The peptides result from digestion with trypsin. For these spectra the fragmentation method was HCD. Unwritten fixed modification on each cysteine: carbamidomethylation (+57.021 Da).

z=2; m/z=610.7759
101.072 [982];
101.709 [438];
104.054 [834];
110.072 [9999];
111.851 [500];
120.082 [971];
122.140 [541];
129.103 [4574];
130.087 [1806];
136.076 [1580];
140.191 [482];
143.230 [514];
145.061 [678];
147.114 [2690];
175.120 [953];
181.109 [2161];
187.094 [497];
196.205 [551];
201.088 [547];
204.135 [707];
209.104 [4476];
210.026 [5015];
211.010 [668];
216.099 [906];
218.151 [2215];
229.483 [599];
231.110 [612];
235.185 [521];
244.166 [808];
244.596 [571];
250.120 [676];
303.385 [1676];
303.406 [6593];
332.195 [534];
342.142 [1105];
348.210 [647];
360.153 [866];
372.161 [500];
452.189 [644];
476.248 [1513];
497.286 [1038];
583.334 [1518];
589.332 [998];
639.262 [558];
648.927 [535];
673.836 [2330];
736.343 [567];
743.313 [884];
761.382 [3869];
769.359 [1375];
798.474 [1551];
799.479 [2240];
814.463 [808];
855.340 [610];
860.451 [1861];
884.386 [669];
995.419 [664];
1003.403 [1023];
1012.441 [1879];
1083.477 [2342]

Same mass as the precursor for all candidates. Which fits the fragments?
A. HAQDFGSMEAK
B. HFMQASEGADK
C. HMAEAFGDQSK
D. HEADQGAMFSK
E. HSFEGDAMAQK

Select A (HAQDFGSMEAK). Ion matches (b and y): 11 for A, 2 for B, 2 for C, 2 for D and 3 for E.

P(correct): 99%
Explained peaks: 101.072 -> Q immonium | 104.054 -> M immonium | 110.072 -> H immonium | 120.082 -> F immonium | 129.103 -> y1-H2O | 130.087 -> y1-NH3 | 147.114 -> y1 | 181.109 -> a2 | 209.104 -> b2 | 218.151 -> y2 | 372.161 -> b7++ | 452.189 -> b4 | 743.313 -> b7 | 769.359 -> y7 | 884.386 -> y8 | 995.419 -> y9-NH3 | 1003.403 -> b9 | 1012.441 -> y9 | 1083.477 -> y10